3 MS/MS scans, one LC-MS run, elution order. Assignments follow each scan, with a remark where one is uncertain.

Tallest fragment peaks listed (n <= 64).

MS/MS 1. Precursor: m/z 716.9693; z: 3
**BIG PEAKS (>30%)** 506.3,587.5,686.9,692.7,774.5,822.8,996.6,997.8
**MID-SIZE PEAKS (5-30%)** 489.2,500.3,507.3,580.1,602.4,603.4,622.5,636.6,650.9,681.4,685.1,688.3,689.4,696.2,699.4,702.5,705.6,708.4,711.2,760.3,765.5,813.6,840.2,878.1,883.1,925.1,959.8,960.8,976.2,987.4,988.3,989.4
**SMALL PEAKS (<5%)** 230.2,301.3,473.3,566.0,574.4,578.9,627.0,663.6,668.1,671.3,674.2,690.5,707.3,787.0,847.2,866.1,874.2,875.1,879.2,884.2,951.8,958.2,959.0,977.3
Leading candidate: not identified

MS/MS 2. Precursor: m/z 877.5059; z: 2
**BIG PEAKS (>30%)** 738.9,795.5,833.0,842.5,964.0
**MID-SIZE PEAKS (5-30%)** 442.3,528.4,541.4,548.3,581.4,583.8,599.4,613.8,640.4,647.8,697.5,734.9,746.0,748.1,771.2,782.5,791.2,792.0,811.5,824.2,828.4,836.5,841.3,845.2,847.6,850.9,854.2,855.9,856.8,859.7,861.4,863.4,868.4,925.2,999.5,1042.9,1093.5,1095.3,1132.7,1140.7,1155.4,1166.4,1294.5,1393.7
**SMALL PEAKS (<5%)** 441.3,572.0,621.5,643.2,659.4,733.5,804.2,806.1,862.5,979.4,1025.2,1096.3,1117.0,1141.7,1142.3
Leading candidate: (+229.16)-AGVAAPATQVAQVTLQ (likely)
Peak annotations: 528.4: b4 | 581.4: b5-18 | 599.4: b5 | 659.4: y6 | 979.4: b9-17 | 1155.4: y11 | 1294.5: b12 | 1393.7: b13

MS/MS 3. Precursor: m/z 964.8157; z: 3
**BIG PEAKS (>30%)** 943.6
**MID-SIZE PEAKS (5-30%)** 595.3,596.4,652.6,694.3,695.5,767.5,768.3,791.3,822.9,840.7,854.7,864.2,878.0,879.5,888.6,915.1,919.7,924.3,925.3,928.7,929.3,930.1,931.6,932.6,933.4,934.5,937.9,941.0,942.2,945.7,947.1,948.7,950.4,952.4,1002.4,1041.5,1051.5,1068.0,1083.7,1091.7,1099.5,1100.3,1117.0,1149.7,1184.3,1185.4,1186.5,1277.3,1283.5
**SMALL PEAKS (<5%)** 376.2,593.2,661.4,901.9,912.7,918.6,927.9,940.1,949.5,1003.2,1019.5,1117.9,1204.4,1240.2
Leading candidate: (+229.16)-SYDVPPPPM(+15.99)EPDHPFYSNISK(+229.16) via the M+1 peak (possible)
Peak annotations: 376.2: y1 | 595.3: b3 | 596.4: b3 13C | 661.4: y9^2+ | 694.3: b4 | 695.5: b4 13C | 767.5: y11^2+ | 791.3: b5 | 854.7: b13^2+ | 888.6: b6 | 1002.4: y15^2+ | 1051.5: y16^2+ | 1099.5: y17^2+

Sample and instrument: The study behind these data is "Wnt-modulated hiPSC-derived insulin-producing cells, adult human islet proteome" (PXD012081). In terms of species, the sample is from Homo sapiens. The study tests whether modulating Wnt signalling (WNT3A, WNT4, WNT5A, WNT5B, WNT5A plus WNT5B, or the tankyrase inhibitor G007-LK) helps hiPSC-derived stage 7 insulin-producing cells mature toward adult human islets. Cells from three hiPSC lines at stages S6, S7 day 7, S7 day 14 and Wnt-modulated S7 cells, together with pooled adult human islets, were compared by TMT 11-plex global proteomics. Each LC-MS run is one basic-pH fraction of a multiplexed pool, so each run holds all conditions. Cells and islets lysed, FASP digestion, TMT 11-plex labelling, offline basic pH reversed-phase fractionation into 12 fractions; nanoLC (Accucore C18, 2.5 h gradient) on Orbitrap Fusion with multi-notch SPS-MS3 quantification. Experimental condition: run type: fraction series; material: hiPSC-derived pancreatic endocrine cells and adult pancreatic islets (mixed in TMT pool); extract: basic pH reversed-phase peptide fraction. Peptides were generated by digestion with trypsin. Recorded with CID fragmentation (instrument: Orbitrap Fusion). Fragment masses are of low resolution, good to about 0.5 m/z.